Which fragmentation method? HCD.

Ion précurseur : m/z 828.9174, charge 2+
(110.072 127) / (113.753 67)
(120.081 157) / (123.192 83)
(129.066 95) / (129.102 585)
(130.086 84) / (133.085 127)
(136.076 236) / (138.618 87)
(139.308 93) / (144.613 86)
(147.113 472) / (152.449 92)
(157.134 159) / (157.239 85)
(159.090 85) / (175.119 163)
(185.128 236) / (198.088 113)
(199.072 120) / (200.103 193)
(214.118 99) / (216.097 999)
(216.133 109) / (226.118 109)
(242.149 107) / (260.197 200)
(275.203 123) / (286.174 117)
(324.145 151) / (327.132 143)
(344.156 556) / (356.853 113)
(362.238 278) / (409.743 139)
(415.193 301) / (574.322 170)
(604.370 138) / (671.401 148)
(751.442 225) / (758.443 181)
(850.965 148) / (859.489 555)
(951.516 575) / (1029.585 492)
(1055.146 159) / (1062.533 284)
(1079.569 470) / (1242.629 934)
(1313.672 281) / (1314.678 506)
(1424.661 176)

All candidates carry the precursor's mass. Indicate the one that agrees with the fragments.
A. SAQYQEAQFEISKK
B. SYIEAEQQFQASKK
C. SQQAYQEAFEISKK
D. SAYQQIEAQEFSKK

C, sequence SQQAYQEAFEISKK.

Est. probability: 0.99
Ion assignments:
- 147.113: y1
- 275.203: y2
- 362.238: y3
- 604.370: y5
- 751.442: y6
- 951.516: y8
- 1079.569: y9
- 1242.629: y10
- 1313.672: y11
- 216.097: b2
- 344.156: b3
- 415.193: b4
- 129.102: y1-H2O
- 130.086: y1-NH3
- 1062.533: y9-NH3
- 198.088: b2-H2O
- 199.072: b2-NH3
- 327.132: b3-NH3
- 200.103: int QA
- 216.133: int SK
- 120.081: imm. F
- 136.076: imm. Y